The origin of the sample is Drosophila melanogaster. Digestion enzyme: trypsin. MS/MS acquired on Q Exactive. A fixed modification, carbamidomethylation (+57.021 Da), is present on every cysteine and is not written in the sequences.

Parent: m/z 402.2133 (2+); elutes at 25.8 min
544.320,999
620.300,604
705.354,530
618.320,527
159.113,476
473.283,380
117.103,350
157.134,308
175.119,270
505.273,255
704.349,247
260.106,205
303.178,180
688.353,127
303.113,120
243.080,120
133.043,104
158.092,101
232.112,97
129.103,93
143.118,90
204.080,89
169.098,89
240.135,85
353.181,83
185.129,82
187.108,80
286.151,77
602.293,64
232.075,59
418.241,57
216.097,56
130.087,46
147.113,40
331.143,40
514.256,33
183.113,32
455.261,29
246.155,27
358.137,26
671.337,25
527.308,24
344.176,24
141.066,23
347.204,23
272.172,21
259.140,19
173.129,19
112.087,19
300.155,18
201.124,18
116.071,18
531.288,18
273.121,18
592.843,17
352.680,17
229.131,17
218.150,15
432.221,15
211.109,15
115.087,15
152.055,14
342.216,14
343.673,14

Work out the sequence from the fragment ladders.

In neutral form, the 2+ precursor at m/z 402.2133 has a mass of 802.412 Da.

y series read C-terminus first; origin at water plus a proton (19.018):
y1 175.119: +156.101 = R
y2 246.155: +71.036 = A
y3 303.178: +57.023 = G
y5 473.283: +170.105 = a gap that could be A + V, or G + L/I
y6 544.320: +71.037 = A
y7 704.349: +160.029 = C(+57.02)
Last y ion to whole peptide (MH+): 99.07 = V

Here is the b series, read from the N-terminus and starting from a proton (1.007):
b2 260.106: +259.099 = a gap that could be C(+57.02) + V, or M + Q
b3 331.143: +71.037 = A

These steps get as far as VCA[170.105]GAR, leaving the gaps open.

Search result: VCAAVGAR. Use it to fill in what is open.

AV accounts for the 170.105 gap (calc. 170.106).
Whole peptide: calculated 802.412 Da, measured 802.412.

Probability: 99%
Marked peaks:
- y6, 544.320
- y5, 473.283
- y1, 175.119
- y7, 704.349
- b2, 260.106
- y3, 303.178
- int(CAA), 303.113
- imm. C(cam), 133.043
- y1-NH3, 158.092
- a2, 232.112
- y3-NH3, 286.151
- b3, 331.143
- y2, 246.155
- imm. R-NH3, 112.087
- y7++, 352.680
- y2-NH3, 229.131